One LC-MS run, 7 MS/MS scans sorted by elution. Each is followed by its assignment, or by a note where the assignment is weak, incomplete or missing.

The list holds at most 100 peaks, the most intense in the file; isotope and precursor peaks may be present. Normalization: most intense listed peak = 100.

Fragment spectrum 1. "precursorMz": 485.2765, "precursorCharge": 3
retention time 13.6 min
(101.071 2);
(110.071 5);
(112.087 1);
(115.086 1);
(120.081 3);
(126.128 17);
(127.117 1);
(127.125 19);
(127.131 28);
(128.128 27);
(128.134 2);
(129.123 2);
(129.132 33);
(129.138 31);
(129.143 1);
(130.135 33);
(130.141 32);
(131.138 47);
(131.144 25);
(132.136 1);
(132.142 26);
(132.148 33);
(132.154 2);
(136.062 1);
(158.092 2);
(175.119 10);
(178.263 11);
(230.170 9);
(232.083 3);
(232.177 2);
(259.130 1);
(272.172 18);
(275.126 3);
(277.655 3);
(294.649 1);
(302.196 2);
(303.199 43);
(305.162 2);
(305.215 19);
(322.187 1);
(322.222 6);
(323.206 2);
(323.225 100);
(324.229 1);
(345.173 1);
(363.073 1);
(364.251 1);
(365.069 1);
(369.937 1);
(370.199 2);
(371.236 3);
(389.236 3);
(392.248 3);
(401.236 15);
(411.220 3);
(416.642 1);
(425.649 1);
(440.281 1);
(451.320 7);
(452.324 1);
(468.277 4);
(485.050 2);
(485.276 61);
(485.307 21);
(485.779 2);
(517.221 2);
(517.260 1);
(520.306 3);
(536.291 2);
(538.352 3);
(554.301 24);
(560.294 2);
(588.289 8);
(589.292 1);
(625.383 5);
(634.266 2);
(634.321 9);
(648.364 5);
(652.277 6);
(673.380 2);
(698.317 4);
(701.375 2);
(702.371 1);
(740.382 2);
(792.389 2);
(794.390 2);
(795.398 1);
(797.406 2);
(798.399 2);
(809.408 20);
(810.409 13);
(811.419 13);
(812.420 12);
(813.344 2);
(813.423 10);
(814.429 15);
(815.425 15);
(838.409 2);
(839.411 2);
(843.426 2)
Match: HHLEALQSSK(tmtpro) 90%
Modified residues: a TMTpro tag on K10
Formula: C57[13C]7H105N17[15N]2O19
Theoretical neutral mass: 1452.8010 Da
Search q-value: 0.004
Precursor neutral mass: 1452.808 Da
Residues whose order the peaks leave open: L3-E4
Annotation: 451.320 is y1; 538.352 is y2; 625.383 is y3; 275.126 is b2; 259.130 is b4++; 588.289 is b5; 294.649 is b5++; 701.375 is b6; 370.199 is b3-H2O; 811.419 is b7-H2O; 560.294 is a5; 673.380 is a6; 485.276 is precursor+++; 101.071 is imm. Q; 110.071 is imm. H; 305.215 is tag ion; 126.128 is reporter; 127.125 is reporter; 127.131 is reporter; 128.128 is reporter; 128.134 is reporter; 129.132 is reporter; 129.138 is reporter; 129.143 is reporter; 130.135 is reporter; 130.141 is reporter; 131.138 is reporter; 131.144 is reporter; 132.136 is reporter; 132.142 is reporter; 132.148 is reporter; 132.154 is reporter; 452.324 is y1 isotope; 589.292 is b5 isotope; 812.420 is b7-H2O isotope; 813.423 is b7-H2O 2nd isotope

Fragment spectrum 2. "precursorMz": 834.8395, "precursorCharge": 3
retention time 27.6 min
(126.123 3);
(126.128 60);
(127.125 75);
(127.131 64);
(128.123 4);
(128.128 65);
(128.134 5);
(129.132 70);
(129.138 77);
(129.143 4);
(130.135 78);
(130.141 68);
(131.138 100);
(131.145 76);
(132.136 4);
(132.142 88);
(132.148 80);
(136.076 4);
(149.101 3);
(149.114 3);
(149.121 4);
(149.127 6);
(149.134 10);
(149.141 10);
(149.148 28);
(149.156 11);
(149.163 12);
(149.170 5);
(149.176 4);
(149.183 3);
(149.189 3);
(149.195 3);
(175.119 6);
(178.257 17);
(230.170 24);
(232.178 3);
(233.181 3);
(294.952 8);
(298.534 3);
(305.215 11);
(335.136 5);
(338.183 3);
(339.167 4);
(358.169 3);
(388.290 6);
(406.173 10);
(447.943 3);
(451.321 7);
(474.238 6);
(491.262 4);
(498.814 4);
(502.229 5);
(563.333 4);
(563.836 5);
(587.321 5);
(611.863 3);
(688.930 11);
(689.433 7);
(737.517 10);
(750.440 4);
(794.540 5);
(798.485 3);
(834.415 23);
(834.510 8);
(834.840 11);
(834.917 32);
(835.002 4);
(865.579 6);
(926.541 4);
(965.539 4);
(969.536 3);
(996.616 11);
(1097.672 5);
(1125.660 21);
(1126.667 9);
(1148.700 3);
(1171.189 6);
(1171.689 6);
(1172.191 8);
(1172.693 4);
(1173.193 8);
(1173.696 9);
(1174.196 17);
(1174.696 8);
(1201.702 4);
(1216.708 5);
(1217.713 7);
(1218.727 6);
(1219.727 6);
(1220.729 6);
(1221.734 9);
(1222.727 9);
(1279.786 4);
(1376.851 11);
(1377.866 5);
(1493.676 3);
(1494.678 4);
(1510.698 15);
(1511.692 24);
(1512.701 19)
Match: (tmtpro)-K(tmtpro)GAMEPPK(tmtpro)GNQK(tmtpro) isolated at M+1 99%
Modified residues: a TMTpro tag on the N-terminus, a TMTpro tag on K1, a TMTpro tag on K8 and a TMTpro tag on K12
Formula: C86[13C]28H193N21[15N]8O29S
Theoretical neutral mass: 2500.4942 Da
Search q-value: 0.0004
Species: Mus musculus
Precursor neutral mass: 2501.497 Da (M+1 peak)
Residues whose order the peaks leave open: P7-K8, G9-Q11
Annotation: 451.321 is y1; 750.440 is y4; 1376.851 is y7; 688.930 is y7++; 737.517 is b1; 794.540 is b2; 865.579 is b3; 996.616 is b4; 498.814 is b4++; 1125.660 is b5; 563.333 is b5++; 611.863 is b6++; 1097.672 is a5; 834.510 is precursor+++; 798.485 is int PPK(tmtpro)GN; 926.541 is int PPK(tmtpro)GNQ; 305.215 is tag ion; 126.123 is reporter; 126.128 is reporter; 127.125 is reporter; 127.131 is reporter; 128.123 is reporter; 128.128 is reporter; 128.134 is reporter; 129.132 is reporter; 129.138 is reporter; 129.143 is reporter; 130.135 is reporter; 130.141 is reporter; 131.138 is reporter; 131.145 is reporter; 132.136 is reporter; 132.142 is reporter; 132.148 is reporter; 563.836 is b5++ isotope; 689.433 is y7++ isotope; 834.840 is precursor+++ isotope; 1126.667 is b5 isotope; 1377.866 is y7 isotope

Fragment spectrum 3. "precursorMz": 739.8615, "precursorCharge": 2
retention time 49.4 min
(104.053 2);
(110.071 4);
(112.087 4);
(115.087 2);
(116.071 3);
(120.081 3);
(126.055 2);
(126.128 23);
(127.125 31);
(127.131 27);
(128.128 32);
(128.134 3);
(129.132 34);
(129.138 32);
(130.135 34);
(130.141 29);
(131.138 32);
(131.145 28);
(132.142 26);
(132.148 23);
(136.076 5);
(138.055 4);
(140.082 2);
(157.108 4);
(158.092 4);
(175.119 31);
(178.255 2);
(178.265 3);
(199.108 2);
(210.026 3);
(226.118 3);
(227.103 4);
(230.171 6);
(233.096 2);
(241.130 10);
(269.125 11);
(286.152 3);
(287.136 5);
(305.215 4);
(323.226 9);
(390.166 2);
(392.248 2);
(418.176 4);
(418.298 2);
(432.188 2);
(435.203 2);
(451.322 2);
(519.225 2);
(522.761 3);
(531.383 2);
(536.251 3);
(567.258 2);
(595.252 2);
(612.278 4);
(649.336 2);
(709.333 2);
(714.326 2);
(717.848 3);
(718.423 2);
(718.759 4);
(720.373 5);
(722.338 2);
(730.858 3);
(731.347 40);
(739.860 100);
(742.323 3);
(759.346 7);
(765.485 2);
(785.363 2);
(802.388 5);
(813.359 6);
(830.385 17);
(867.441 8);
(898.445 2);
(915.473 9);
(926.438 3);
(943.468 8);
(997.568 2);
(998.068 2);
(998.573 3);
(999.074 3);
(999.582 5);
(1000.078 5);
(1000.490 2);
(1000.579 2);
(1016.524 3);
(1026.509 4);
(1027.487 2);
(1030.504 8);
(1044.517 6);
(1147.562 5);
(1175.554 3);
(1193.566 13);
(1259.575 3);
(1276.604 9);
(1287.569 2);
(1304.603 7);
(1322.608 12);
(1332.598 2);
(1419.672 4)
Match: REYYFAITMER 99%
Modified residues: none
Formula: C67H99N17O19S
Theoretical neutral mass: 1477.7024 Da
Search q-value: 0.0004
Species: Mus musculus
Precursor neutral mass: 1477.708 Da
Residues whose order the peaks leave open: none
Annotation: 175.119 is y1; 435.203 is y3; 536.251 is y4; 649.336 is y5; 720.373 is y6; 867.441 is y7; 1030.504 is y8; 1193.566 is y9; 1322.608 is y10; 286.152 is b2; 612.278 is b4; 759.346 is b5; 830.385 is b6; 943.468 is b7; 1044.517 is b8; 522.761 is b8++; 1175.554 is b9; 1304.603 is b10; 157.108 is y1-H2O; 158.092 is y1-NH3; 287.136 is y2-NH3; 418.176 is y3-NH3; 519.225 is y4-NH3; 269.125 is b2-NH3; 432.188 is b3-NH3; 595.252 is b4-NH3; 742.323 is b5-NH3; 813.359 is b6-NH3; 926.438 is b7-NH3; 1026.509 is b8-H2O; 1027.487 is b8-NH3; 1287.569 is b10-NH3; 802.388 is a6; 915.473 is a7; 1016.524 is a8; 1147.562 is a9; 1276.604 is a10; 730.858 is precursor-H2O++; 731.347 is precursor-NH3++; 739.860 is precursor++; 233.096 is int TM; 104.053 is imm. M; 112.087 is imm. R-NH3; 120.081 is imm. F; 136.076 is imm. Y; 126.128 is reporter; 127.125 is reporter; 127.131 is reporter; 128.128 is reporter; 128.134 is reporter; 129.132 is reporter; 129.138 is reporter; 130.135 is reporter; 130.141 is reporter; 131.138 is reporter; 131.145 is reporter; 132.142 is reporter; 132.148 is reporter

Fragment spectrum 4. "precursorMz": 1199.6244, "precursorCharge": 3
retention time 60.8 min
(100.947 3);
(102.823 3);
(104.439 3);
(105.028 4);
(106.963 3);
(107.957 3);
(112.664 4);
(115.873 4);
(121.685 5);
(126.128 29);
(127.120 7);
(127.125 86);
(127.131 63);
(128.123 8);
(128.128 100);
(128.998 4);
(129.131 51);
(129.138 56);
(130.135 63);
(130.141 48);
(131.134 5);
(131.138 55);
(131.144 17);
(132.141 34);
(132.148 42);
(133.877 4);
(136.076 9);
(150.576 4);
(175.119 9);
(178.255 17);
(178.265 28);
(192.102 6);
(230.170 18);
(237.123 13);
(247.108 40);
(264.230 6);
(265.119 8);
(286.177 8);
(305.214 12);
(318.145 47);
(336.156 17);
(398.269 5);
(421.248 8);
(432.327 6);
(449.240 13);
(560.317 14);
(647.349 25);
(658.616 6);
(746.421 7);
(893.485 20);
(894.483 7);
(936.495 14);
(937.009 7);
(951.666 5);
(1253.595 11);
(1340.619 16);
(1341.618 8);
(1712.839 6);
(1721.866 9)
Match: YTALVDQEEK(tmtpro)EDVK(tmtpro)SC(cam)AEFVSGSQLR 90%
Modified residues: a TMTpro tag on K10, a TMTpro tag on K14 and carbamidomethylation on C16
Formula: C143[13C]14H252N36[15N]4O53S
Theoretical neutral mass: 3595.8325 Da
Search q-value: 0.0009
Species: Mus musculus
Precursor neutral mass: 3595.851 Da
Residues whose order the peaks leave open: Y1-T2, V5-D12, V13-K14, C16-E18, G22-L25
Annotation: 175.119 is y1; 560.317 is y5; 647.349 is y6; 746.421 is y7; 893.485 is y8; 1253.595 is y11; 1340.619 is y12; 936.495 is y14++; 265.119 is b2; 336.156 is b3; 449.240 is b4; 247.108 is b2-H2O; 318.145 is b3-H2O; 237.123 is a2; 421.248 is a4; 286.177 is int TAL; 136.076 is imm. Y; 305.214 is tag ion; 126.128 is reporter; 127.120 is reporter; 127.125 is reporter; 127.131 is reporter; 128.123 is reporter; 128.128 is reporter; 129.131 is reporter; 129.138 is reporter; 130.135 is reporter; 130.141 is reporter; 131.134 is reporter; 131.138 is reporter; 131.144 is reporter; 132.141 is reporter; 132.148 is reporter; 894.483 is y8 isotope; 1341.618 is y12 isotope

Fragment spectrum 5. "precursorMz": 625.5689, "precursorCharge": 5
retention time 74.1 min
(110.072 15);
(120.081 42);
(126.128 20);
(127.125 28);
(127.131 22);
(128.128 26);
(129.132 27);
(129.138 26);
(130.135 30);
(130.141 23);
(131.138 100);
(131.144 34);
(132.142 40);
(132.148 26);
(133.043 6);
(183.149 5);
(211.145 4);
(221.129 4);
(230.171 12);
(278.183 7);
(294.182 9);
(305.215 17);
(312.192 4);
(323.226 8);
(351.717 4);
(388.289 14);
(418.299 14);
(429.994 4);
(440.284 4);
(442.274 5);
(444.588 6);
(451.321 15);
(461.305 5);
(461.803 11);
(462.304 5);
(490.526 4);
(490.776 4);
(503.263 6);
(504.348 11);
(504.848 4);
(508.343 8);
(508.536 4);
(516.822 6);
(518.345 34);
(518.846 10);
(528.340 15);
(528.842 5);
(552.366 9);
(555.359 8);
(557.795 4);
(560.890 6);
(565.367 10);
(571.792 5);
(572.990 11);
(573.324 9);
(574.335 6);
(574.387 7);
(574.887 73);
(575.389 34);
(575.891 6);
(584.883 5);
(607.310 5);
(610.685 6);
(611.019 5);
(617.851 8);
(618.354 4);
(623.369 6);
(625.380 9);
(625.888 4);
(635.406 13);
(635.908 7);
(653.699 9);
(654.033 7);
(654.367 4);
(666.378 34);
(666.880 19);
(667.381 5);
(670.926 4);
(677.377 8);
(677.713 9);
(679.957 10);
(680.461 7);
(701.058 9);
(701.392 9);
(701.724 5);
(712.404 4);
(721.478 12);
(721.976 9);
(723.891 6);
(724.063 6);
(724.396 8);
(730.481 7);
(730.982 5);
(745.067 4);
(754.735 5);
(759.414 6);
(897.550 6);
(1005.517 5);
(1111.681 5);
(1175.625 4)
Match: (tmtpro)-LHFMEVK(tmtpro)IDFVPRQEPPK(tmtpro) isolated at M+1 50%
Precursor neutral mass: 3122.808 Da (M+1 peak)
Annotation: 451.321 is y1; 418.299 is b1; 555.359 is b2; 278.183 is b2++; 351.717 is b3++; 110.072 is imm. H; 120.081 is imm. F; 305.215 is tag ion; 126.128 is reporter; 127.125 is reporter; 127.131 is reporter; 128.128 is reporter; 129.132 is reporter; 129.138 is reporter; 130.135 is reporter; 130.141 is reporter; 131.138 is reporter; 131.144 is reporter; 132.142 is reporter; 132.148 is reporter

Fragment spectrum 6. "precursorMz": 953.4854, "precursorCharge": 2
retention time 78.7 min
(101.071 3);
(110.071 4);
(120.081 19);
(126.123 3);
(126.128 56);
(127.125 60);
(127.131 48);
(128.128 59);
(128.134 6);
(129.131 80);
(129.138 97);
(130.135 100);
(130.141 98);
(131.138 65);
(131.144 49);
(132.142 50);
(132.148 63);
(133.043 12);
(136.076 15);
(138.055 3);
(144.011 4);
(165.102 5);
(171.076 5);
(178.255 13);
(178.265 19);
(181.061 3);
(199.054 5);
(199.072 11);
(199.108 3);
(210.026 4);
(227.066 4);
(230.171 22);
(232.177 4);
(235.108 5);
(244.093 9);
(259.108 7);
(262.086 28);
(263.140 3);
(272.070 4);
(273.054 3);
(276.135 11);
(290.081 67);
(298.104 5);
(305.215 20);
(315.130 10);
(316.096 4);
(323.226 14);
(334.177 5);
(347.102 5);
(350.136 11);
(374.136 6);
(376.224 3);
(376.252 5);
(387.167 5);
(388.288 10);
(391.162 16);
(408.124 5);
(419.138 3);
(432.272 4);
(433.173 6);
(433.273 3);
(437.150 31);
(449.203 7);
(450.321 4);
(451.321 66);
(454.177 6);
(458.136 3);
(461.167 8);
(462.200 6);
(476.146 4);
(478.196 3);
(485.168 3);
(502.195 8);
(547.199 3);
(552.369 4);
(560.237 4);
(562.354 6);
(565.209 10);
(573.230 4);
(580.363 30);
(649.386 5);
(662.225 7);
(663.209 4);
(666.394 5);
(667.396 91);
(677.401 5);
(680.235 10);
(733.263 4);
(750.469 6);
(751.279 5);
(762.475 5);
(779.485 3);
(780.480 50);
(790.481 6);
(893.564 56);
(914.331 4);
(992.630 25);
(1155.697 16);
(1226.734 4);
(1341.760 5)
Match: C(cam)EFQDAYVLLSEK(tmtpro) 99%
Modified residues: carbamidomethylation on C1 and a TMTpro tag on K13
Formula: C79[13C]7H133N17[15N]2O27S
Theoretical neutral mass: 1904.9515 Da
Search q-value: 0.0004
Species: Mus musculus
Precursor neutral mass: 1904.956 Da
Residues whose order the peaks leave open: C1-E2
Annotation: 451.321 is y1; 580.363 is y2; 667.396 is y3; 780.480 is y4; 893.564 is y5; 992.630 is y6; 1155.697 is y7; 1226.734 is y8; 1341.760 is y9; 290.081 is b2; 437.150 is b3; 565.209 is b4; 680.235 is b5; 751.279 is b6; 914.331 is b7; 562.354 is y2-H2O; 649.386 is y3-H2O; 762.475 is y4-H2O; 272.070 is b2-H2O; 419.138 is b3-H2O; 547.199 is b4-H2O; 662.225 is b5-H2O; 663.209 is b5-NH3; 733.263 is b6-H2O; 262.086 is a2; 235.108 is int AY; 244.093 is int QD; 263.140 is int YV; 276.135 is int FQ; 315.130 is int QDA; 334.177 is int AYV; 350.136 is int DAY; 376.224 is int YVL; 391.162 is int FQD; 449.203 is int DAYV; 462.200 is int FQDA; 478.196 is int QDAY; 101.071 is imm. Q; 120.081 is imm. F; 133.043 is imm. C(cam); 136.076 is imm. Y; 305.215 is tag ion; 126.123 is reporter; 126.128 is reporter; 127.125 is reporter; 127.131 is reporter; 128.128 is reporter; 128.134 is reporter; 129.131 is reporter; 129.138 is reporter; 130.135 is reporter; 130.141 is reporter; 131.138 is reporter; 131.144 is reporter; 132.142 is reporter; 132.148 is reporter

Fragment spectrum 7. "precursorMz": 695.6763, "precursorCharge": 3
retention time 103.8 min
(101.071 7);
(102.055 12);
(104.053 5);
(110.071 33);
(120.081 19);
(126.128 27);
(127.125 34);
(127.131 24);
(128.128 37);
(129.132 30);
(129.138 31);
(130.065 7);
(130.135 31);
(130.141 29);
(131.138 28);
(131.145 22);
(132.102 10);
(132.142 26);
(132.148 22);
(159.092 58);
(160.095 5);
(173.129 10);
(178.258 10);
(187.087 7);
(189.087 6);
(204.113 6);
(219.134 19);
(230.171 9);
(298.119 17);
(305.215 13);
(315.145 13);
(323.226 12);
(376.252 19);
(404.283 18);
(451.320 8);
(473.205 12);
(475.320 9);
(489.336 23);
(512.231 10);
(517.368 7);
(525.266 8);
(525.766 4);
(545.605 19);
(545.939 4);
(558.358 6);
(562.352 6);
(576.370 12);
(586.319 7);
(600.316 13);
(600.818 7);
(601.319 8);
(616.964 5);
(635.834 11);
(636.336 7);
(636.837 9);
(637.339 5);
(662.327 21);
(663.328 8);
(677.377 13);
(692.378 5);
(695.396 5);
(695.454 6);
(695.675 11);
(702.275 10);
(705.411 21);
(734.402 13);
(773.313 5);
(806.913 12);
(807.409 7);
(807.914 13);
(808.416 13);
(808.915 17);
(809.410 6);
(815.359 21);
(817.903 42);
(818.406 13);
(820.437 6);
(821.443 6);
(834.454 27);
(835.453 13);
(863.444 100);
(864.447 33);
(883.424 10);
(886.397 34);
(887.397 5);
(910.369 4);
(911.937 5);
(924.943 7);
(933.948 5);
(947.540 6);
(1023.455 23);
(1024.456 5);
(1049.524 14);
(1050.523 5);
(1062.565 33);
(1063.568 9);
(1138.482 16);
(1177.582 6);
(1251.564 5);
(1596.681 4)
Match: (tmtpro)-AISEELDHALNDMTSI with a sodium ion in place of a proton (+21.982 Da); the site is not settled 90%
Species: Mus musculus
Precursor neutral mass: 2084.007 Da
Annotation: 219.134 is y2; 702.275 is y6; 815.359 is y7; 886.397 is y8; 1023.455 is y9; 512.231 is y9++; 1138.482 is y10; 1251.564 is y11; 1596.681 is y14; 376.252 is b1; 489.336 is b2; 576.370 is b3; 705.411 is b4; 834.454 is b5; 947.540 is b6; 1062.565 is b7; 600.316 is b8++; 635.834 is b9++; 692.378 is b10++; 817.903 is b12++; 883.424 is b13++; 933.948 is b14++; 558.358 is b3-H2O; 924.943 is b14-H2O++; 695.675 is precursor+++; 189.087 is int TS; 102.055 is imm. E; 104.053 is imm. M; 110.071 is imm. H; 305.215 is tag ion; 126.128 is reporter; 127.125 is reporter; 127.131 is reporter; 128.128 is reporter; 129.132 is reporter; 129.138 is reporter; 130.135 is reporter; 130.141 is reporter; 131.138 is reporter; 131.145 is reporter; 132.142 is reporter; 132.148 is reporter; 600.818 is b8++ isotope; 601.319 is b8++ 2nd isotope; 636.336 is b9++ isotope; 636.837 is b9++ 2nd isotope; 637.339 is b9++ 3rd isotope; 818.406 is b12++ isotope; 835.453 is b5 isotope; 887.397 is y8 isotope; 1024.456 is y9 isotope; 1063.568 is b7 isotope

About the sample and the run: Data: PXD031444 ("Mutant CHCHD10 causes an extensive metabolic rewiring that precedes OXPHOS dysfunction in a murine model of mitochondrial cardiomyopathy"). Organism: Mus musculus. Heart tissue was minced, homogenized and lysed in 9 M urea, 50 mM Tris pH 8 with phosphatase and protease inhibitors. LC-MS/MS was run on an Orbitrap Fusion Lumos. Sample conditions: material: heart. Protease for the digest: trypsin. Spectra from Orbitrap Fusion Lumos, fragmentation method HCD.